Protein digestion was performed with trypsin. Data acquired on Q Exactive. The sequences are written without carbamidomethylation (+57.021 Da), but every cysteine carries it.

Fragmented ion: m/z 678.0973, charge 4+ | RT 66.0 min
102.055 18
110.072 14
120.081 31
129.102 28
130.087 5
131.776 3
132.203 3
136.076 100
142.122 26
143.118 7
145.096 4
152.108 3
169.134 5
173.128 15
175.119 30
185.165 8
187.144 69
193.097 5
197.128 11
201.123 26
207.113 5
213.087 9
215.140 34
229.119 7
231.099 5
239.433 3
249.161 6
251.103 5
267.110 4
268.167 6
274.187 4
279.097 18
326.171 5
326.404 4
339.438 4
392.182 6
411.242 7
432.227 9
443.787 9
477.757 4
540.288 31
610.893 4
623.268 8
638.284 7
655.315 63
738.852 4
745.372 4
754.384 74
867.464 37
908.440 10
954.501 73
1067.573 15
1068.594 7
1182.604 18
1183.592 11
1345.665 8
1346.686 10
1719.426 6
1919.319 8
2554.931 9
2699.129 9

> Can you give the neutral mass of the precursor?
2708.360 Da, which is the difference m/z − 1.00728 multiplied by 4.

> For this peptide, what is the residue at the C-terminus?
That is arginine (R).

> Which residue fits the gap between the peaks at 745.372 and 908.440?
The step is 163.068; tyrosine (Y) has residue mass 163.063 and matches it.

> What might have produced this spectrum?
{"ITASKEDYLETIYDLSLVDEHVR": "confident"}

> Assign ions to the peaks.
175.12,y1
274.19,y2
411.24,y3
540.29,y4
655.32,y5
754.38,y6
867.46,y7
954.50,y8
477.76,y8++
1067.57,y9
1182.60,y10
1345.67,y11
215.14,b2
745.37,b7
908.44,b8
638.28,y5-NH3
197.13,b2-H2O
268.17,b3-H2O
1346.69,b12-H2O
187.14,a2
173.13,internal LS-CO
201.12,internal LS
213.09,internal ET-H2O
229.12,internal DL
231.10,internal ET
251.10,internal DY-CO
267.11,internal EH
279.10,internal DY
392.18,internal DYL
102.06,imm(E)
110.07,imm(H)
136.08,imm(Y)

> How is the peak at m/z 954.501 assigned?
The ion at m/z 954.501 is y8, corresponding to the last 8 residues (SLVDEHVR), charge 1+.

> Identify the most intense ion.
The signal at m/z 136.076 corresponds to imm(Y), namely the immonium ion of tyrosine.

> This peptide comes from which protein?
Transcriptional regulator MntR (TPHV1_10127, A0A0B7GPH2, Treponema phagedenis), residues 27 to 49; it is shared, with other genes numbering 1.

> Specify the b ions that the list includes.
b2, b7 and b8.